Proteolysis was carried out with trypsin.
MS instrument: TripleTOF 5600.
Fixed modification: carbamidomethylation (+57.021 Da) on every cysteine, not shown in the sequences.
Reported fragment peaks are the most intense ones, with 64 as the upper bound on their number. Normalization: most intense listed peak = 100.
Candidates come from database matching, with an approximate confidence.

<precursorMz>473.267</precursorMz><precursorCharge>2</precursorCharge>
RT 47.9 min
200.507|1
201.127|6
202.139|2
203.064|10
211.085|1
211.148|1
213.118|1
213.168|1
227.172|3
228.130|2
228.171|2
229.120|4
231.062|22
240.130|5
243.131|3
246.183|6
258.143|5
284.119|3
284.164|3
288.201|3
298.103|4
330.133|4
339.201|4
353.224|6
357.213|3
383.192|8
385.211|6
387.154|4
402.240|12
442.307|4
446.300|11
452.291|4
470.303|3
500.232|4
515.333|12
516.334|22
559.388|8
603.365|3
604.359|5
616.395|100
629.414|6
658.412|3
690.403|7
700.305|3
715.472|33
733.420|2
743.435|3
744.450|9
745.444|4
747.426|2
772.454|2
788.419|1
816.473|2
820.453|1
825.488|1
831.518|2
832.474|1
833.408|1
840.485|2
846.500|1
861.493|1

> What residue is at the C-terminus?
K = lysine.

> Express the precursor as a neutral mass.
Taking the proton mass 1.00728 off the m/z and then multiplying by 2 gives 944.519 Da.

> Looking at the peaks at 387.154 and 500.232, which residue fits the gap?
Here the gap is 113.078, a match for leucine or isoleucine (L/I) with its residue mass of 113.084.

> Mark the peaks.
- 616.395: y6+
- 715.472: y7+
- 231.062: b2+
- 446.300: y4+
- 203.064: a2+
- 559.388: y5+
- 246.183: y2+
- 385.211: internal DVGL
- 387.154: b4+
- 330.133: b3+
- 500.232: b5+
- 357.213: internal VGLS
- 228.171: y2-H2O+

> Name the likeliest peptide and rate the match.
DDVGLSLVK [98%]

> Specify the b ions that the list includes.
b2, b3, b4 and b5.

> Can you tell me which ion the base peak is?
What appears at m/z 616.395 is y6+, namely the last 6 residues (GLSLVK), charge 1+.